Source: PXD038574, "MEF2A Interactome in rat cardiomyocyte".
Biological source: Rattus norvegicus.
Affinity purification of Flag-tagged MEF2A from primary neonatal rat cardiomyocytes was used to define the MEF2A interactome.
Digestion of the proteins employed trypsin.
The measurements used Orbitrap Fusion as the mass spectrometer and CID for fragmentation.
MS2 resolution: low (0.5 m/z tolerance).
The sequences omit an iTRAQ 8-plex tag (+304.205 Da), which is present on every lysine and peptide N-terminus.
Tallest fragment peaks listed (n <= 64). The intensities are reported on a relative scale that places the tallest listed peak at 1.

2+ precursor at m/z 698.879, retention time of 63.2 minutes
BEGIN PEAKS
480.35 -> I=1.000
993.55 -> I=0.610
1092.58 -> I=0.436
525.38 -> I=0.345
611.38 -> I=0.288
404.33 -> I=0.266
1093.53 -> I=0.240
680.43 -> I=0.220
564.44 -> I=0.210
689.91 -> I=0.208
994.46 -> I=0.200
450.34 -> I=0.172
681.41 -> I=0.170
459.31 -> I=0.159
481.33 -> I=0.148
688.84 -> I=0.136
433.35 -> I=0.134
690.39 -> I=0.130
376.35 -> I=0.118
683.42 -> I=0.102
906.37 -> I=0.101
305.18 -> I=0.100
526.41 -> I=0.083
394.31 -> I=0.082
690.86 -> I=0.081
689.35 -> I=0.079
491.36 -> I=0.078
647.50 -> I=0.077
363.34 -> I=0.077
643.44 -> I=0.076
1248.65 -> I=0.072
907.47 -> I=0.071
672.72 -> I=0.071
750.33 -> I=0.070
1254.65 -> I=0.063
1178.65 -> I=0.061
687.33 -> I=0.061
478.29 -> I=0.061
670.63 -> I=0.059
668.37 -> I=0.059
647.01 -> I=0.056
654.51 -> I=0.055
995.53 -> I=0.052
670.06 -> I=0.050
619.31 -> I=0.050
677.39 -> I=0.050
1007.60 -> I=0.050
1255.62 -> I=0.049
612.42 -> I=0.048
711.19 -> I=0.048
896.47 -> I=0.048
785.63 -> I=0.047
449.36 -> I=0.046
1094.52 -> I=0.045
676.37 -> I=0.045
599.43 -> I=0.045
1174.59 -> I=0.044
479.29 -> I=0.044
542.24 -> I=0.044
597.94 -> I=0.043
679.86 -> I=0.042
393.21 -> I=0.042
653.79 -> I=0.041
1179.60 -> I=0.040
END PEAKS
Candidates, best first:
1) VSGVMTQGASR: probable, 95%
Modifications: only the fixed ones
Intensity explained: 23%
Bond coverage: 4 of 10
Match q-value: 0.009
From protein: Lactadherin (Mfge8, P70490)
Residues: 179-189
Fragment ions:
* 376.35 = a1
* 404.33 = b1
* 491.36 = b2
* 647.50 = b4
* 689.91 = parent-H2O 2+
* 750.33 = y7
* 906.37 = y9
* 907.47 = y9 M+1
* 993.55 = y10
* 994.46 = y10 M+1
* 1007.60 = b7